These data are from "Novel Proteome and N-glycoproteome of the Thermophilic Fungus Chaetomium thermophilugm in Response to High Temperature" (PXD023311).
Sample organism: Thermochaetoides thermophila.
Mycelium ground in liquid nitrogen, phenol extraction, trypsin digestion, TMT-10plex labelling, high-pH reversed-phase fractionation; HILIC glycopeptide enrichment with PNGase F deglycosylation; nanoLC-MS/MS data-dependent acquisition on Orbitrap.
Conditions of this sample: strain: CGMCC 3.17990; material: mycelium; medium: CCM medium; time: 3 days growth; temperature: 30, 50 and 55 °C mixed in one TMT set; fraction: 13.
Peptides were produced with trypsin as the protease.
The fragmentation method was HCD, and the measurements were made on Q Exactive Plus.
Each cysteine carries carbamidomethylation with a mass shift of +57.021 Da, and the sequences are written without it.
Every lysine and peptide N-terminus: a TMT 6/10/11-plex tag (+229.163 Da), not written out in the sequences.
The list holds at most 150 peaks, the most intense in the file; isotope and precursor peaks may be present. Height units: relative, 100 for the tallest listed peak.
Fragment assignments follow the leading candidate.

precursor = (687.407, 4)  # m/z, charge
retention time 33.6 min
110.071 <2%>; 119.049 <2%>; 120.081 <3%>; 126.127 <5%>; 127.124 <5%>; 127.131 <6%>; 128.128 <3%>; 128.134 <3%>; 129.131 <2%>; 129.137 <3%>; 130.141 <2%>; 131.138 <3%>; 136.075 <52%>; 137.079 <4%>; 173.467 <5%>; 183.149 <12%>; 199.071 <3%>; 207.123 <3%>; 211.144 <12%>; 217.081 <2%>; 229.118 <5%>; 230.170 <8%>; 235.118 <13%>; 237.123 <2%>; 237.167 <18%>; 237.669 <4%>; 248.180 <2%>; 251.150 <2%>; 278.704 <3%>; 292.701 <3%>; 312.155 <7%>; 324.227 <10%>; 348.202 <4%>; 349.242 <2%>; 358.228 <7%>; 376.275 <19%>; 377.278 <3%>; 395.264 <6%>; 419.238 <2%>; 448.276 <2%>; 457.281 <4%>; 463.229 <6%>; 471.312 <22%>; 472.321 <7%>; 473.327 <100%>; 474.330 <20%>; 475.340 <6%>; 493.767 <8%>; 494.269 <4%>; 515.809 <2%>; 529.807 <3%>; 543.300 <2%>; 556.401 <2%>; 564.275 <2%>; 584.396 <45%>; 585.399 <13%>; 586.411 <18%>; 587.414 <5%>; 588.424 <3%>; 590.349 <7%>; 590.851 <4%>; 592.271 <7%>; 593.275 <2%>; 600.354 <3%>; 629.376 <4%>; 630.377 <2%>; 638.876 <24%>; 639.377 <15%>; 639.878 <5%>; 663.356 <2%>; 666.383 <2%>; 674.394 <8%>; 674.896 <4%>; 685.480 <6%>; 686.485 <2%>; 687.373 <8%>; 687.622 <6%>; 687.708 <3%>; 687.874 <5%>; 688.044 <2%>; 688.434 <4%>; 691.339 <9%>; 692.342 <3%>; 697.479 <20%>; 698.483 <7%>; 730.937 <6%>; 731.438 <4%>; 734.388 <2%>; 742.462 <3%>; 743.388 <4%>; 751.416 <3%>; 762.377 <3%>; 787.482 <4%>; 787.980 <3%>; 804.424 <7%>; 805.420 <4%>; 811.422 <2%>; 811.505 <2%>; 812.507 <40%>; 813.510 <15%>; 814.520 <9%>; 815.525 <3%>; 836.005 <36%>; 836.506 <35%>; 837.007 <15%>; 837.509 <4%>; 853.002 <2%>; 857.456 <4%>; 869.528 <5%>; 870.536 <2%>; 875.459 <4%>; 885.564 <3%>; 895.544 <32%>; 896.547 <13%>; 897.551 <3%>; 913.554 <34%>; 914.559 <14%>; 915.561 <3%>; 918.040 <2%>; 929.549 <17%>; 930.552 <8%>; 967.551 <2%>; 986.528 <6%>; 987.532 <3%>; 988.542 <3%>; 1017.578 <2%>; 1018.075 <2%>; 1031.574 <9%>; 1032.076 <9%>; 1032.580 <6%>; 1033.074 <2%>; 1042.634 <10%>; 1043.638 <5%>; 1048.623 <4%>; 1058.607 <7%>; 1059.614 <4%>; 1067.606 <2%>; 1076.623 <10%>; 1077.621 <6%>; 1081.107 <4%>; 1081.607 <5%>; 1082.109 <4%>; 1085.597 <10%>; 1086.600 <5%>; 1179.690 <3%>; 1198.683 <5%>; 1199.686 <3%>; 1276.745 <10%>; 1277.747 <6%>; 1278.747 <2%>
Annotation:
* 376.28 = y1 +K
* 473.33 = y2 +P
* 237.17 = y2++
* 586.41 = y3 +L
* 685.48 = y4 +V
* 929.55 = y6 +DE
* 1042.63 = y7 +I
* 1179.69 = y8 +H
* 590.35 = y8++
* 1276.75 = y9 +P
* 638.88 = y9++
* 674.39 = y10++ +A
* 730.94 = y11++ +L
* 787.48 = y12++ +L
* 836.01 = y13++ +P
* 358.23 = b1 +Q
* 471.31 = b2 +L
* 584.40 = b3 +I
* 697.48 = b4 +L
* 812.51 = b5 +D
* 913.55 = b6 +T
* 1076.62 = b7 +Y
* 853.00 = b13++
* 1031.57 = b16++ +IDE
* 1081.11 = b17++ +V
* 895.54 = b6-H2O
* 1058.61 = b7-H2O
* 556.40 = a3
* 885.56 = a6
* 1048.62 = a7
* 183.15 = int. PL-CO
* 199.07 = int. DT-H2O
* 207.12 = int. PH-CO
* 211.14 = int. PL
* 217.08 = int. DT
* 229.12 = int. LD
* 235.12 = int. PH
* 251.15 = int. HI
* 324.23 = int. PLL
* 348.20 = int. PHI
* 395.26 = int. PLLA
* 419.24 = int. LAPH
* 463.23 = int. PHID
* 592.27 = int. PHIDE
* 629.38 = int. PLLAPH
* 691.34 = int. PHIDEV
* 110.07 = imm H
* 136.08 = imm Y
* 230.17 = whole tag
* 126.13 = tag reporter
* 127.12 = tag reporter
* 127.13 = tag reporter
* 128.13 = tag reporter
* 128.13 = tag reporter
* 129.13 = tag reporter
* 129.14 = tag reporter
* 130.14 = tag reporter
* 131.14 = tag reporter
* 137.08 = imm Y isotope
* 237.67 = y2++ isotope
* 377.28 = y1 isotope
* 474.33 = y2 isotope
* 585.40 = b3 isotope
* 587.41 = y3 isotope
* 590.85 = y8++ isotope
* 593.28 = int. PHIDE isotope
* 630.38 = int. PLLAPH isotope
* 639.38 = y9++ isotope
* 639.88 = y9++ 2nd isotope
* 674.90 = y10++ isotope
* 686.49 = y4 isotope
* 692.34 = int. PHIDEV isotope
* 698.48 = b4 isotope
* 731.44 = y11++ isotope
* 787.98 = y12++ isotope
* 813.51 = b5 isotope
* 814.52 = b5 2nd isotope
* 815.53 = b5 3rd isotope
* 836.51 = y13++ isotope
* 837.01 = y13++ 2nd isotope
* 837.51 = y13++ 3rd isotope
* 896.55 = b6-H2O isotope
* 897.55 = b6-H2O 2nd isotope
* 914.56 = b6 isotope
* 915.56 = b6 2nd isotope
* 930.55 = y6 isotope
* 1032.08 = b16++ isotope
* 1032.58 = b16++ 2nd isotope
* 1033.07 = b16++ 3rd isotope
* 1043.64 = y7 isotope
* 1059.61 = b7-H2O isotope
* 1077.62 = b7 isotope
* 1081.61 = b17++ isotope
* 1082.11 = b17++ 2nd isotope
* 1277.75 = y9 isotope
* 1278.75 = y9 2nd isotope
Candidate: QLILDTYPLLAPHIDEVLPK [99%]
Elemental formula: C124[13C]8H214N26[15N]2O34; Calculated mass: 2745.6086 Da; Share of listed intensity explained: 83%; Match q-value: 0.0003; From protein: Translation machinery-associated protein 20 (CTHT_0031220, G0S4J5); Position in protein: 24-43; Species: Chaetomium thermophilum; Precursor neutral mass: 2745.599 Da